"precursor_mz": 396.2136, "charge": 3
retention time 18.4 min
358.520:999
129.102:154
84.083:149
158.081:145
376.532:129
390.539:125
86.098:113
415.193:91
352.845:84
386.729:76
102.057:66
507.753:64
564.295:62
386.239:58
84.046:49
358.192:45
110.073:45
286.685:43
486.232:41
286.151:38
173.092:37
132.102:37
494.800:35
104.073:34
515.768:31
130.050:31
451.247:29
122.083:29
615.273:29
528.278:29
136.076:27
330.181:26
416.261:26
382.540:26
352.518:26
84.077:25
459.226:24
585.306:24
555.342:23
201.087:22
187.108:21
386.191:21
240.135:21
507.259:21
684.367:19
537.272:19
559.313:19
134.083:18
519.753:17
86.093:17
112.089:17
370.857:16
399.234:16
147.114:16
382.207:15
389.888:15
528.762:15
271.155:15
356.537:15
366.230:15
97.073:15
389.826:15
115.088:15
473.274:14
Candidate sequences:
1) REEAERQRL [high]
Precursor mass error: -2.1 ppm; Bond coverage: 7 of 8; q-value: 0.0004; Protein: MAP7 domain-containing protein 1 (MAP7D1, Q3KQU3); Position in protein: 684-692; Taxon: Homo sapiens; Measured neutral mass: 1185.619 Da; Order not shown by the fragments: Q7-R8
Fragment assignments:
358.520:999 [?]
129.102:154 [?]
84.083:149 [?]
158.081:145 [?]
376.532:129 [?]
390.539:125 [precursor-NH3^3]
86.098:113 [imm. L/I]
415.193:91 [b3]
352.845:84 [?]
386.729:76 [y6^2]
102.057:66 [?]
507.753:64 [?]
564.295:62 [?]
386.239:58 [?]
84.046:49 [?]
358.192:45 [?]
110.073:45 [?]
286.685:43 [y4^2]
486.232:41 [b4]
286.151:38 [b2]
173.092:37 [?]
132.102:37 [y1]
494.800:35 [?]
104.073:34 [?]
515.768:31 [y8^2]
130.050:31 [?]
451.247:29 [y7^2]
122.083:29 [?]
615.273:29 [b5]
528.278:29 [?]
136.076:27 [?]
330.181:26 [?]
416.261:26 [y3]
382.540:26 [?]
352.518:26 [?]
84.077:25 [?]
459.226:24 [?]
585.306:24 [?]
555.342:23 [y4-NH3]
201.087:22 [?]
187.108:21 [?]
386.191:21 [b6^2]
240.135:21 [?]
507.259:21 [y8-NH3^2]
684.367:19 [?]
537.272:19 [?]
559.313:19 [?]
134.083:18 [?]
519.753:17 [b8-NH3^2]
86.093:17 [?]
112.089:17 [imm. R-NH3]
370.857:16 [?]
399.234:16 [y3-NH3]
147.114:16 [?]
382.207:15 [?]
389.888:15 [?]
528.762:15 [?]
271.155:15 [?]
356.537:15 [?]
366.230:15 [?]
97.073:15 [?]
389.826:15 [?]
115.088:15 [?]
473.274:14 [?]

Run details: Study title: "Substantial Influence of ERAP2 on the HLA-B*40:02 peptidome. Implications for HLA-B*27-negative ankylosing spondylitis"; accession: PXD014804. Species sampled: Homo sapiens. Conditions of this sample: strain: HMy2.C1R transfected with HLA-B*40:02; material: B lymphoblastoid cells; extract: HLA class I-bound peptides (W6/32 immunoaffinity, acid elution). Sample preparation did not include digestion with a protease. These are HCD spectra acquired on Q Exactive.